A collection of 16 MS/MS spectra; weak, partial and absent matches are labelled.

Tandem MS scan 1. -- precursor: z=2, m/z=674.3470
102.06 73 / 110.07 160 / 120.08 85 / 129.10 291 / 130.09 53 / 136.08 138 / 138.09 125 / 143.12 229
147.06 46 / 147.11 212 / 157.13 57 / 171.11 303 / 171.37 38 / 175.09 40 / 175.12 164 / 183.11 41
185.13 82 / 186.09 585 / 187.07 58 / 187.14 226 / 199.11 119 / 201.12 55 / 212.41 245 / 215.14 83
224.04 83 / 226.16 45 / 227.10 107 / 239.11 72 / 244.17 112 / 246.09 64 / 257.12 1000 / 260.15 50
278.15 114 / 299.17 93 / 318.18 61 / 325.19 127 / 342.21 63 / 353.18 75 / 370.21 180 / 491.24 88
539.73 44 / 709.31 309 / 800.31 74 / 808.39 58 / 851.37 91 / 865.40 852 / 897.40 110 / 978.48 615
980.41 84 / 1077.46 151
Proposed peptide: ANAILGVSMAC[+71.0371]AR
Probability: 0.90
Alternative assignments: -
Protein match: Enolase (eno, P37869) | Location: 108-120 | Protein's organism: Bacillus subtilis
Fragment annotation:
- 143.12: int LG-CO
- 157.13: int AI-CO
- 171.11: int LG
- 175.12: y1
- 185.13: int AI
- 186.09: b2
- 239.11: b3-H2O
- 257.12: b3
- 299.17: int NAI
- 342.21: a4
- 353.18: b4-NH3
- 370.21: b4
- 491.24: y4
- 709.31: y6
- 808.39: y7
- 865.40: y8
- 978.48: y9

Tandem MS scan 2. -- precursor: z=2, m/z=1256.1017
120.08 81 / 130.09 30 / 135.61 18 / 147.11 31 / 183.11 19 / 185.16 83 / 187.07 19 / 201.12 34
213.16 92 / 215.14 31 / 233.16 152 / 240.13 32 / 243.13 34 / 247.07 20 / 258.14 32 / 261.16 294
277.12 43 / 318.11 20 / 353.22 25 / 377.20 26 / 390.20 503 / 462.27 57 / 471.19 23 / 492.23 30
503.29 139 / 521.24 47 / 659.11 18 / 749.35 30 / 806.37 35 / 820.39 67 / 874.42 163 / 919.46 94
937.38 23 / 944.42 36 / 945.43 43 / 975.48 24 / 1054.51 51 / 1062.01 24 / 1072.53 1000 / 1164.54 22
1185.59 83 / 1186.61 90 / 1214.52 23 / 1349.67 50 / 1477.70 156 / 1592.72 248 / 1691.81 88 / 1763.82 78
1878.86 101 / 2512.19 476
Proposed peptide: IFELMDAVDEYIPTPERDTEK
Probability: 0.99
Alternative assignments: -
Calculated monoisotopic mass: 2510.1887 Da | Bond coverage: 13 of 20 | Protein match: Elongation factor Tu (tuf, P33166) | Location: 190-210 | Protein's organism: Bacillus subtilis | Order taken from the database: I1-F2, M5-D6, E10-I12, P15-R17, T19-E20
Fragment annotation:
- 120.08: Imm-F
- 130.09: y1-NH3
- 147.11: y1
- 187.07: int DA
- 215.14: int EL-CO
- 233.16: a2
- 243.13: int EL
- 247.07: int MD
- 258.14: y2-H2O
- 261.16: b2
- 277.12: int FE
- 318.11: int MDA
- 377.20: y3
- 390.20: b3
- 492.23: y4
- 503.29: b4
- 749.35: b6
- 820.39: b7
- 874.42: y7
- 919.46: b8
- 975.48: y8
- 1054.51: y9-H2O
- 1072.53: y9
- 1477.70: y12
- 1691.81: y14

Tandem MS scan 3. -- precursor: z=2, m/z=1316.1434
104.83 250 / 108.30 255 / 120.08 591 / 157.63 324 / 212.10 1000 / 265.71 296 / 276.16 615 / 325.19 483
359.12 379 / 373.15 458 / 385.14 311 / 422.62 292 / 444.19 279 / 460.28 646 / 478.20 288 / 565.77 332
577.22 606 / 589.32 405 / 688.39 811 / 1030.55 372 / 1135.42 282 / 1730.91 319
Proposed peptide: DEGGFAPNLGSNEEALQTIVEAIEK
Probability: 0.90
Alternative assignments: -
Calculated monoisotopic mass: 2630.2712 Da | Bond coverage: 7 of 24 | Protein match: Enolase (eno, P37869) | Location: 204-228 | Protein's organism: Bacillus subtilis | Order taken from the database: D1-G4, F5-A6, P7-L9, G10-I19, A22-I23, E24-K25
Fragment annotation:
- 120.08: Imm-F
- 212.10: int PN
- 276.16: y2
- 325.19: int PNL
- 359.12: b4
- 460.28: y4
- 577.22: b6
- 589.32: y5
- 688.39: y6
- 1730.91: y16

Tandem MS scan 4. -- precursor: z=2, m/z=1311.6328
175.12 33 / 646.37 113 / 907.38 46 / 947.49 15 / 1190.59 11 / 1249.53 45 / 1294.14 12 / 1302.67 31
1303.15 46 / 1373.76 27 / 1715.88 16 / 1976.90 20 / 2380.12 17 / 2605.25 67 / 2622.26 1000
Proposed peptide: IENQEGVDNIDAILEVSDGLMVAR with a sodium ion in place of a proton (+21.982 Da); the site is not settled
Probability: 0.40
Alternative assignments: something else (prob. 0.60)
Fragment annotation:
- 175.12: y1
- 646.37: y6
- 907.38: b8
- 947.49: y9
- 1190.59: y22++
- 1249.53: b11
- 1303.15: precursor-NH3++
- 1373.76: y13
- 1715.88: y16
- 1976.90: b18
- 2380.12: y22
- 2622.26: precursor

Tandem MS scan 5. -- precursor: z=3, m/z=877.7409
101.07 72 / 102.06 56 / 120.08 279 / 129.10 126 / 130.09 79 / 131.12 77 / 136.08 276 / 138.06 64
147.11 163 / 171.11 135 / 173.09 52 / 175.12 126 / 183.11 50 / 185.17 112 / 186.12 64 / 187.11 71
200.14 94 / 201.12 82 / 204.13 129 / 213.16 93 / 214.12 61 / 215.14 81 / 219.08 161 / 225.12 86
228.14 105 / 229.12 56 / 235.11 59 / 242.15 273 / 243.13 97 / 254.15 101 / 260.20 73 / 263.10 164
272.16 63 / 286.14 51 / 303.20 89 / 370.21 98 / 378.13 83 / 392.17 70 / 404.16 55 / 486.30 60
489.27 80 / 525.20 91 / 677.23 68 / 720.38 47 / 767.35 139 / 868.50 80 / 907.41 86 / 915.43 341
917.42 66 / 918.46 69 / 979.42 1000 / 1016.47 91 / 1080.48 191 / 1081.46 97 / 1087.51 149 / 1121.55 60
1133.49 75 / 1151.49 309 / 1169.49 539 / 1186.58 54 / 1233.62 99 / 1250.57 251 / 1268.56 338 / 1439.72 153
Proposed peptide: IQQGW[Dioxidation]FDFDVIVATPDMM[Oxidation]GEVGK
Probability: 0.50
Alternative assignments: IQQGW[Dioxidation]FDFDVIVATPDM[Oxidation]MGEVGK (prob. 0.35); something else (prob. 0.15)
These differ only in where the modification sits.
Protein match: Large ribosomal subunit protein uL1 (rplA, Q06797) | Location: 104-126 | Protein's organism: Bacillus subtilis
Fragment annotation for the leading candidate:
- 101.07: Imm-Q
- 102.06: Imm-E
- 120.08: Imm-F
- 129.10: y1-H2O
- 130.09: y1-NH3
- 147.11: y1
- 171.11: int VA
- 173.09: int AT
- 185.17: int VI-CO
- 186.12: y2-H2O
- 187.11: y2-NH3
- 201.12: int EV-CO
- 204.13: y2
- 213.16: int VI
- 225.12: b2-NH3
- 229.12: int EV
- 235.11: int FD-CO
- 242.15: b2
- 254.15: int VAT-H2O
- 263.10: int FD
- 272.16: int VAT
- 303.20: y3
- 370.21: b3
- 378.13: int DFD
- 404.16: int QGW[Dioxidation]
- 489.27: y5
- 525.20: int FDFD
- 677.23: int PDMM[Oxidation]GE
- 767.35: y7
- 907.41: b7
- 915.43: y9-CH4SO
- 979.42: y9
- 1016.47: y10-CH4SO
- 1080.48: y10
- 1087.51: y11-CH4SO
- 1133.49: y11-H2O
- 1151.49: y11
- 1169.49: b9
- 1186.58: y12-CH4SO
- 1250.57: y12
- 1268.56: b10

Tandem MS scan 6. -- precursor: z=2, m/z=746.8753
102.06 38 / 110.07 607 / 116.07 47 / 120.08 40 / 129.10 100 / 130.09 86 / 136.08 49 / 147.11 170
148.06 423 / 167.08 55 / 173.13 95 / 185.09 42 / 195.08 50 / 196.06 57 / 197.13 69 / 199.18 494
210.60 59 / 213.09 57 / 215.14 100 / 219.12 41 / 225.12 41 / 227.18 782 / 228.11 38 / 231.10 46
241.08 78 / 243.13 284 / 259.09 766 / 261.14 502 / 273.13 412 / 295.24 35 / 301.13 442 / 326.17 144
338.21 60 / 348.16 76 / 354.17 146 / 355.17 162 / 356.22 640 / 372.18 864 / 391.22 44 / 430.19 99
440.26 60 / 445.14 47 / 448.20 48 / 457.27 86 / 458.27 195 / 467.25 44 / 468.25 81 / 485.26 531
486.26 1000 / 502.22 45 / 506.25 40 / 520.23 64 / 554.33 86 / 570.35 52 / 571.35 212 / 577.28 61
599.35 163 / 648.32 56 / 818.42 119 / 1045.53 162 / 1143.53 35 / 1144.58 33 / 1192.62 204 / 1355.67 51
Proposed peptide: HYFNIGIAADTE[Methyl]K
Probability: 0.70
Alternative assignments: something else (prob. 0.30)
Fragment annotation:
- 110.07: Imm-H
- 120.08: Imm-F
- 129.10: y1-H2O
- 130.09: y1-NH3
- 136.08: Imm-Y
- 147.11: y1
- 273.13: a2
- 301.13: b2
- 391.22: y3
- 430.19: b3-H2O
- 448.20: b3
- 506.25: y4
- 577.28: y5
- 648.32: y6
- 818.42: y8
- 1192.62: y11

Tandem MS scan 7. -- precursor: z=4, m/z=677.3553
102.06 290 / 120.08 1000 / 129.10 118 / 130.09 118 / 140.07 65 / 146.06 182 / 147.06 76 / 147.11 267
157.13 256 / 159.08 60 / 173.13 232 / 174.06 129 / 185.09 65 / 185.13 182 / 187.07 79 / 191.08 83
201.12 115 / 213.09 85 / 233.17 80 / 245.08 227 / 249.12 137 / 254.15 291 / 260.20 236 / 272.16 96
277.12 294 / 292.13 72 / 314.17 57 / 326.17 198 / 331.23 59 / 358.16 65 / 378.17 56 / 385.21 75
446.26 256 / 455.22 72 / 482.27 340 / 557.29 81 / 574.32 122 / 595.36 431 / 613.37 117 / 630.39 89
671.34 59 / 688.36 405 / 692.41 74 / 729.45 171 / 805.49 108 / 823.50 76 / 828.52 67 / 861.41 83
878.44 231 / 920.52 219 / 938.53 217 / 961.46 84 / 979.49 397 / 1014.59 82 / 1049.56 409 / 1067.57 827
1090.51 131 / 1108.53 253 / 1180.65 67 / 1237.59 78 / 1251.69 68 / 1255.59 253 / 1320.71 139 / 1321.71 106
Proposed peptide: ETLRLPLDEIASIFETW[Trp->Kynurenin]NQGELK
Probability: 0.90
Alternative assignments: -
Calculated monoisotopic mass: 2705.3912 Da | Bond coverage: 15 of 22 | Protein match: 6-phosphogluconate dehydrogenase, NAD(+)-dependent, decarboxylating (gntZ, P12013) | Location: 204-226 | Protein's organism: Bacillus subtilis | Order taken from the database: E1-L5, P6-L7, S12-I13, G20-E21
Fragment annotation:
- 102.06: a1
- 120.08: Imm-F
- 129.10: y1-H2O
- 130.09: y1-NH3
- 147.11: y1
- 157.13: int IA-CO
- 159.08: int AS
- 173.13: int SI-CO
- 185.13: int IA
- 187.07: int GE
- 201.12: int SI
- 213.09: b2-H2O
- 245.08: int DE
- 249.12: int FE-CO
- 254.15: int IAS-H2O
- 260.20: y2
- 272.16: int IAS
- 277.12: int FE
- 292.13: int TW[Trp->Kynurenin]
- 314.17: int EIA
- 326.17: b3-H2O
- 358.16: int LDE
- 378.17: int FET
- 446.26: y4
- 455.22: int PLDE
- 482.27: b4-H2O
- 557.29: y5-NH3
- 574.32: y5
- 595.36: b5-H2O
- 613.37: b5
- 671.34: y6-NH3
- 688.36: y6
- 692.41: b6-H2O
- 805.49: b7-H2O
- 823.50: b7
- 861.41: y7-NH3
- 878.44: y7
- 920.52: b8-H2O
- 938.53: b8
- 979.49: y8
- 1049.56: b9-H2O
- 1067.57: b9
- 1108.53: y9
- 1180.65: b10
- 1237.59: y10-H2O
- 1251.69: b11
- 1255.59: y10
- 1320.71: b12-H2O
- 1321.71: b12-NH3

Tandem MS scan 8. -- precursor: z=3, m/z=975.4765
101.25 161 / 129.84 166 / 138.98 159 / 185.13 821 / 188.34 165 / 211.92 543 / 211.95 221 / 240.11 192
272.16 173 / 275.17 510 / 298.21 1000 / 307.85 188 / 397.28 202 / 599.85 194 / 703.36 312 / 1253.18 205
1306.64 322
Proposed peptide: no reliable match

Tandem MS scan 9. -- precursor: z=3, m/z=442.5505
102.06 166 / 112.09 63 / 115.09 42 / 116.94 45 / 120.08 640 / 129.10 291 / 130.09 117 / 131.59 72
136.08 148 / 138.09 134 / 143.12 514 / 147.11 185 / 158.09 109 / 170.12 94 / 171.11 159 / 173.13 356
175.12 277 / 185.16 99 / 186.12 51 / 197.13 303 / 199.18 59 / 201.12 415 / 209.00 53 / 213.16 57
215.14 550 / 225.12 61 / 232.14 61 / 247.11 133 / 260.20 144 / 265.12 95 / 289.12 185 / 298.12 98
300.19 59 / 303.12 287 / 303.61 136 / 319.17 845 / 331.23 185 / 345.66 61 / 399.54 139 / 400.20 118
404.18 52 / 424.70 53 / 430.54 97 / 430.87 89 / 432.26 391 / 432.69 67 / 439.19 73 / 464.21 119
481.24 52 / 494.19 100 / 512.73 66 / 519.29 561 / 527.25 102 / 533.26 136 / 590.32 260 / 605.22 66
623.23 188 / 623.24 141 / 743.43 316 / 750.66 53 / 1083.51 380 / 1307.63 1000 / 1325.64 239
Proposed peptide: EIGVGEIASISGR + a calcium ion in place of two protons (+37.947 Da) (site open)
Probability: 0.90
Alternative assignments: -
Protein match: 2,3-bisphosphoglycerate-independent phosphoglycerate mutase (gpmI, P39773) | Location: 173-185 | Protein's organism: Bacillus subtilis
Fragment annotation:
- 102.06: a1
- 112.09: Imm-R-NH3
- 158.09: y1-NH3
- 175.12: y1
- 215.14: a2
- 225.12: b2-H2O
- 232.14: y2
- 319.17: y3
- 399.54: y12+++
- 432.26: y4
- 464.21: y9++
- 519.29: y5
- 533.26: y11-H2O++
- 590.32: y6
- 605.22: b6-H2O
- 623.23: b6
- 1083.51: y11
- 1325.64: precursor

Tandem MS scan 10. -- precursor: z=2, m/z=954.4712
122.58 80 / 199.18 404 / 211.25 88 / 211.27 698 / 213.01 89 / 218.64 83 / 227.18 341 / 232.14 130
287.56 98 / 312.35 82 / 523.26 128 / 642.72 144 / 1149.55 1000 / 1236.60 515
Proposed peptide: LLAGTSESPGETEIYQGR
Probability: 0.90
Alternative assignments: -
Calculated monoisotopic mass: 1906.9272 Da | Bond coverage: 5 of 17 | Protein match: Inosine-5'-monophosphate dehydrogenase (guaB, P21879) | Location: 366-383 | Protein's organism: Bacillus subtilis | Order taken from the database: A3-E7, P9-I14, Y15-Q16, G17-R18
Fragment annotation:
- 199.18: a2
- 227.18: b2
- 232.14: y2
- 523.26: y4
- 1149.55: y10
- 1236.60: y11

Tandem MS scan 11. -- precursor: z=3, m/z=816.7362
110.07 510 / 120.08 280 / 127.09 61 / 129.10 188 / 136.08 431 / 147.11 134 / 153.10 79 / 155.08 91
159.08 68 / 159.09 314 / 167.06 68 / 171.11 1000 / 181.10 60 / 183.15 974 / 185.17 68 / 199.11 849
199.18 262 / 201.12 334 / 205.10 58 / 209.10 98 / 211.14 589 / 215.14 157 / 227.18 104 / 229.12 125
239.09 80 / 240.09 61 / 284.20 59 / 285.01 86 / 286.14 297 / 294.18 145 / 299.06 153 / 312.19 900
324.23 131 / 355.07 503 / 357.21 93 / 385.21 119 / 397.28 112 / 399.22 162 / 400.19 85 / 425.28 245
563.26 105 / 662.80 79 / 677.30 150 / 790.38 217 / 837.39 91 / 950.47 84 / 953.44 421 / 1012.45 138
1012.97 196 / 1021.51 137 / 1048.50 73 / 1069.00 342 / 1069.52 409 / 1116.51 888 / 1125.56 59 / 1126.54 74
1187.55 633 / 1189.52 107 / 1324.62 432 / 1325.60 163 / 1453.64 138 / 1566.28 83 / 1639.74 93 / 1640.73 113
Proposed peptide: TPILGLDVWEHAYYLNYQN[Ammonia-loss]R
Probability: 0.50
Alternative assignments: TPILGLDVWEHAYYLNYQ[Ammonia-loss]NR (prob. 0.15); TPILGLDVWEHAYYLN[Ammonia-loss]YQNR (prob. 0.05); something else (prob. 0.30)
These differ only in where the modification sits.
Fragment annotation for the leading candidate:
- 110.07: Imm-H
- 136.08: Imm-Y
- 159.09: Imm-W
- 171.11: a2
- 181.10: b2-H2O
- 183.15: int PI-CO
- 199.11: b2
- 199.18: int IL-CO
- 201.12: int LD-CO
- 209.10: int HA
- 211.14: int PI
- 227.18: int IL
- 229.12: int LD
- 284.20: a3
- 286.14: int GLD
- 294.18: b3-H2O
- 312.19: b3
- 324.23: int PIL
- 385.21: int GLDV
- 397.28: a4
- 399.22: int LGLD
- 400.19: y3
- 425.28: b4
- 563.26: y4
- 662.80: y10++
- 677.30: y5
- 790.38: y6
- 953.44: y7
- 1012.45: y16++
- 1069.00: y17++
- 1116.51: y8
- 1125.56: y18++
- 1187.55: y9
- 1324.62: y10
- 1453.64: y11
- 1639.74: y12

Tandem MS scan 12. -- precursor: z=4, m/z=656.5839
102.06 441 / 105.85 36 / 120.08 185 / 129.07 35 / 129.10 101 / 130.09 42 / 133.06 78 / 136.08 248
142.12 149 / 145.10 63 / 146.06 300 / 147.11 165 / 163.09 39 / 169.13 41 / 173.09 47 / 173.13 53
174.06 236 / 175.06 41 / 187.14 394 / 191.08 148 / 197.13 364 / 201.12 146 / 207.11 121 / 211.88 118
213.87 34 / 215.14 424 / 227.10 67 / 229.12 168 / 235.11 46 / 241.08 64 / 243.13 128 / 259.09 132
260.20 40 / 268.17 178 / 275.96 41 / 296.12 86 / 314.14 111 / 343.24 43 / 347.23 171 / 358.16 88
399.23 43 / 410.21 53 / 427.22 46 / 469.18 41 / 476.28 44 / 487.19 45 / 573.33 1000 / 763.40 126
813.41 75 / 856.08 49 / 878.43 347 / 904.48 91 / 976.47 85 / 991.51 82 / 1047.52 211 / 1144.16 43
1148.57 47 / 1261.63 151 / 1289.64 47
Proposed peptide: ITAYADRLLEDLEELDW[Trp->Kynurenin]PESIK
Probability: 0.90
Alternative assignments: -
Calculated monoisotopic mass: 2622.3065 Da | Bond coverage: 10 of 21 | Protein match: Leucine--tRNA ligase (leuS, P36430) | Location: 194-215 | Protein's organism: Bacillus subtilis | Order taken from the database: I1-T2, A3-L8, L9-E14
Fragment annotation:
- 102.06: Imm-E
- 129.10: y1-H2O
- 130.09: y1-NH3
- 136.08: Imm-Y
- 145.10: int TA-CO
- 147.11: y1
- 173.09: int TA
- 173.13: int SI-CO
- 187.14: a2
- 197.13: b2-H2O
- 201.12: int SI
- 207.11: int AY-CO
- 215.14: b2
- 227.10: int PE
- 229.12: int DL
- 235.11: int AY
- 241.08: int EE-H2O
- 243.13: int LE
- 259.09: int EE
- 260.20: y2
- 268.17: b3-H2O
- 296.12: int PES-H2O
- 314.14: int PES
- 347.23: y3
- 358.16: int LED
- 427.22: int PESI
- 476.28: y4
- 573.33: y5
- 763.40: y6
- 878.43: y7
- 904.48: b8
- 991.51: y8

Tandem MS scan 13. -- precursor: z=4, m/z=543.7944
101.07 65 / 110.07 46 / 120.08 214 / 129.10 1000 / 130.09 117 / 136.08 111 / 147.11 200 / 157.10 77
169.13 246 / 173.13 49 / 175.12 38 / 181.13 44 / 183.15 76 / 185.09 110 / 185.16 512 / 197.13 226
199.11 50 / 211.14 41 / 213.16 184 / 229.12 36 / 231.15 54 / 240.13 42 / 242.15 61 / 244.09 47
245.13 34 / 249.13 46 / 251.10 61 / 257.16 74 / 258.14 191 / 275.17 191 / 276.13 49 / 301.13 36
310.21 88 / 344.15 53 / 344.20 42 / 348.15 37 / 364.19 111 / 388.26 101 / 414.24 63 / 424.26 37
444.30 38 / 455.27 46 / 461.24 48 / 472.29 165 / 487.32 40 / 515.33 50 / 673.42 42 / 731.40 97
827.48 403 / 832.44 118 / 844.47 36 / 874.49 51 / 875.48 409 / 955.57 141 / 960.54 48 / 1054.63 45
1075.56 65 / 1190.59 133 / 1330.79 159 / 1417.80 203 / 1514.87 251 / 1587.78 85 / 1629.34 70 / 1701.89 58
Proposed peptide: KFPVLNT[Dehydrated]SIDDKTDEVIQK
Probability: 0.75
Alternative assignments: KFPVLNTS[Dehydrated]IDDKTDEVIQK (prob. 0.05); something else (prob. 0.20)
These differ only in where the modification sits.
Fragment annotation for the leading candidate:
- 101.07: Imm-Q
- 120.08: Imm-F
- 129.10: y1-H2O
- 130.09: y1-NH3
- 147.11: y1
- 257.16: y2-H2O
- 258.14: y2-NH3
- 275.17: y2
- 310.21: int PVL
- 344.15: int IDD
- 344.20: int FPV
- 388.26: y3
- 424.26: int PVLN
- 444.30: a4
- 455.27: b4-NH3
- 472.29: b4
- 487.32: y4
- 731.40: y6
- 832.44: y7
- 960.54: y8
- 1075.56: y9
- 1190.59: y10
- 1587.78: y14

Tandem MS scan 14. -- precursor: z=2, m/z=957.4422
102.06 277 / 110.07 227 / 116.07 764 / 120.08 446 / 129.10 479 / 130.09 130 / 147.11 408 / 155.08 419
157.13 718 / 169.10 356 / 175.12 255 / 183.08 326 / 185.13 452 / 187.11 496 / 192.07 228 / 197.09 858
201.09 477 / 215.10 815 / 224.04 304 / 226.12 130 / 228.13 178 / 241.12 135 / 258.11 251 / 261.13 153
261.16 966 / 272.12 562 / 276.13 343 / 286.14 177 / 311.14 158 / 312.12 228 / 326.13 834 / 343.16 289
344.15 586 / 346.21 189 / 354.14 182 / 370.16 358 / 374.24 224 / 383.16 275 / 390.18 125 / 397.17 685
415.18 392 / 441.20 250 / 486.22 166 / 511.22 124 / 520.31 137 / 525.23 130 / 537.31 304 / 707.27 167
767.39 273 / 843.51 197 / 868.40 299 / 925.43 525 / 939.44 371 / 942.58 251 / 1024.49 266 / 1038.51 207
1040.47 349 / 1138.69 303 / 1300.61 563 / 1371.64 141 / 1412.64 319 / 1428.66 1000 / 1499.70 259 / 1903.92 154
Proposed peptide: no confident match

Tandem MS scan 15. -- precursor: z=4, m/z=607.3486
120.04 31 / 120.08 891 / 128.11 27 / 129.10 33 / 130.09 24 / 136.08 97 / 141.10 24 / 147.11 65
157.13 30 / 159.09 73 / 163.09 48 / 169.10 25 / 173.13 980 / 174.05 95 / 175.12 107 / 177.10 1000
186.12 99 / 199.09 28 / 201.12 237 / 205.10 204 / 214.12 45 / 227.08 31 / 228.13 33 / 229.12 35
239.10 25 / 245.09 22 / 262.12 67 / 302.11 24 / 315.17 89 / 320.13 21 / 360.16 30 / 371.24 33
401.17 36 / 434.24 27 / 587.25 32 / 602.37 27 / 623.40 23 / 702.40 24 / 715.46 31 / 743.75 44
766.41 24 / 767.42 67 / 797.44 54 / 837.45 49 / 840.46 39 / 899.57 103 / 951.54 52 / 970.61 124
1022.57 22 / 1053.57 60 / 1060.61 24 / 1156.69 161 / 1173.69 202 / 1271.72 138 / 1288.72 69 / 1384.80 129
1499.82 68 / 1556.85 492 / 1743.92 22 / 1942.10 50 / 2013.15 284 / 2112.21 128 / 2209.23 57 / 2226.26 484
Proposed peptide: SLNVALRQE[+14.0157]LDLFVC[+71.0371]LRPVR
Probability: 0.20
Alternative assignments: SLNVALR[+14.0157]QELDLFVC[+71.0371]LRPVR (prob. 0.15); something else (prob. 0.65)
These differ only in where the modification sits.
Fragment annotation for the leading candidate:
- 120.08: Imm-F
- 173.13: a2
- 175.12: y1
- 186.12: y3++
- 201.12: b2
- 214.12: int NV
- 228.13: int LN
- 229.12: int LD
- 315.17: b3
- 371.24: y3
- 623.40: y5-NH3
- 797.44: y6-NH3
- 1060.61: y8
- 1173.69: y9
- 1288.72: y10
- 1942.10: y15
- 2013.15: y16
- 2112.21: y17
- 2209.23: y18-NH3
- 2226.26: y18

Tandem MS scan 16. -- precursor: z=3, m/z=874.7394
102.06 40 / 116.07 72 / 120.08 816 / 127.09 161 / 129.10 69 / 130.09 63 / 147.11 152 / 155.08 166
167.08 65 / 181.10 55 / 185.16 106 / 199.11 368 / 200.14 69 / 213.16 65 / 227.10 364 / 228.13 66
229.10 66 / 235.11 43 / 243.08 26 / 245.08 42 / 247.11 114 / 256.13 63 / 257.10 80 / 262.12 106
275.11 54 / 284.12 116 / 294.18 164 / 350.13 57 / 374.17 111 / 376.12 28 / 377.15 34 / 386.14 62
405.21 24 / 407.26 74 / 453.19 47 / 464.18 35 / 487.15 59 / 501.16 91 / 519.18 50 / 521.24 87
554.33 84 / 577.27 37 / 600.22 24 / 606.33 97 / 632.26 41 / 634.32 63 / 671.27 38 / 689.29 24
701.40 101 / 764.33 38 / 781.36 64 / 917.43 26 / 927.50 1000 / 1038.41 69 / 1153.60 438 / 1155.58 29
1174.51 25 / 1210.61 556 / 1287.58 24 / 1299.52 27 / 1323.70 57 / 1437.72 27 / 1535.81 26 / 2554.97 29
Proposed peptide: E[Methyl]MEDLGFSDFNLGPEPEFFLFK
Probability: 0.85
Alternative assignments: something else (prob. 0.15)
Calculated monoisotopic mass: 2621.2036 Da | Bond coverage: 15 of 21 | Protein match: Glutamine synthetase (glnA, P12425) | Location: 118-139 | Protein's organism: Bacillus subtilis | Order taken from the database: E1-M2, E3-D4, F7-D9, P14-E15, P16-E17
Fragment annotation:
- 102.06: Imm-E
- 116.07: a1
- 120.08: Imm-F
- 127.09: int GP-CO
- 129.10: y1-H2O
- 130.09: y1-NH3
- 147.11: y1
- 155.08: int GP
- 199.11: int PE-CO
- 200.14: int NL-CO
- 227.10: int PE
- 228.13: int NL
- 235.11: int FS
- 245.08: int ED
- 247.11: a2
- 257.10: b2-H2O
- 262.12: int FN
- 275.11: b2
- 284.12: int GPE
- 294.18: y2
- 350.13: int FSD
- 374.17: int PEF
- 376.12: int MED
- 377.15: int DFN
- 386.14: b3-H2O
- 405.21: int LGFS
- 407.26: y3
- 464.18: int SDFN
- 501.16: b4-H2O
- 519.18: b4
- 521.24: int PEFF
- 554.33: y4
- 632.26: b5
- 634.32: int PEFFL
- 671.27: b6-H2O
- 689.29: b6
- 701.40: y5
- 927.50: y7
- 1038.41: b9
- 1153.60: y9
- 1210.61: y10
- 1299.52: b11
- 1323.70: y11
- 1437.72: y12

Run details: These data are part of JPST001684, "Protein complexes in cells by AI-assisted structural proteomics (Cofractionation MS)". Source organism: Bacillus subtilis subsp. subtilis str. 168. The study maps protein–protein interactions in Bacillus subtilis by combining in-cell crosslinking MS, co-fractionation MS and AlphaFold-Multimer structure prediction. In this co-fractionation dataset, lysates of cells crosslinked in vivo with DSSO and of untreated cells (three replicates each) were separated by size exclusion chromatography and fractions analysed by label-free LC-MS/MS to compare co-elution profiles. The protease here was trypsin. What were the spectra measured on? Q Exactive.